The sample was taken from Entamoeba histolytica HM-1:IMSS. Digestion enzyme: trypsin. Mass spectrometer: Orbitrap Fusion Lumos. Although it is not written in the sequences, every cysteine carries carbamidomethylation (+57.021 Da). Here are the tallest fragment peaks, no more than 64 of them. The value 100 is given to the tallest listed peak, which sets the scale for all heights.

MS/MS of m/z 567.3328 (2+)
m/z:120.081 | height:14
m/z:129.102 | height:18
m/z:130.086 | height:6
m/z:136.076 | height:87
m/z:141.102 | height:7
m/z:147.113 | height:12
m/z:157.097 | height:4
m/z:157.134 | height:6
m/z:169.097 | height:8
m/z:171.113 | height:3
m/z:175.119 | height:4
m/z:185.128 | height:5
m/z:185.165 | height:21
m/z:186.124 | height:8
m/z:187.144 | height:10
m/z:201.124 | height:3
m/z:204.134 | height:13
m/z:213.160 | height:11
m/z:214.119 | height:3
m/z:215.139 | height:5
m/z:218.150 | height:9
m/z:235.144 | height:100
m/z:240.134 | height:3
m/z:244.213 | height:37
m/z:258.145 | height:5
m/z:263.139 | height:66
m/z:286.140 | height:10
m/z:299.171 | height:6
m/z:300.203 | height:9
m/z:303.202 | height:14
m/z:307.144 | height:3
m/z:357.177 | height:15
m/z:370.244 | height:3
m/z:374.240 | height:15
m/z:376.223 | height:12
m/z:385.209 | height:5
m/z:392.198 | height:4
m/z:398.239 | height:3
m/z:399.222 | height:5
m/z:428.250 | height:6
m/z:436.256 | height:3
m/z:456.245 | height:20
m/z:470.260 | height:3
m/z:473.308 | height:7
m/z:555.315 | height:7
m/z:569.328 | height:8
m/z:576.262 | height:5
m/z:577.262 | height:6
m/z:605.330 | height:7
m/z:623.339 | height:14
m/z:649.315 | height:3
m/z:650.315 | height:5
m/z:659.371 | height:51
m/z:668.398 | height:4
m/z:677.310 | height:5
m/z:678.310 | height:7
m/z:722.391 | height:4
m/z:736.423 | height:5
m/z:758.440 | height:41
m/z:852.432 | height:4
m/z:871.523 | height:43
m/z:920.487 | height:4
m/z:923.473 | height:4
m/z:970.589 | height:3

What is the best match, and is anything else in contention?
YVIVGEVAVGK - 99%

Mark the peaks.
[(235.144, "a2"), (136.076, "immonium Y"), (263.139, "b2"), (659.371, "y7"), (871.523, "y9"), (758.440, "y8"), (185.165, "internal VI-CO"), (129.102, "y1-H2O"), (357.177, "internal GEVA"), (374.240, "y4"), (303.202, "y3"), (204.134, "y2"), (147.113, "y1"), (376.223, "b3"), (213.160, "internal VI"), (286.140, "internal VGE"), (186.124, "y2-H2O"), (473.308, "y5"), (130.086, "y1-NH3"), (399.222, "internal IVGE"), (385.209, "internal VGEV"), (157.097, "internal VG"), (970.589, "y10"), (171.113, "internal VA")]

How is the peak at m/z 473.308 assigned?
m/z 473.308 represents y5, namely the last 5 residues (VAVGK), charge 1+.

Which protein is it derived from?
Rab family GTPase (EHI_067850, A0A8U0WPX5), residues 57 to 67; the same sequence is also encoded elsewhere (other genes: 1).

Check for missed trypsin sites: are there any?
No missed cleavages.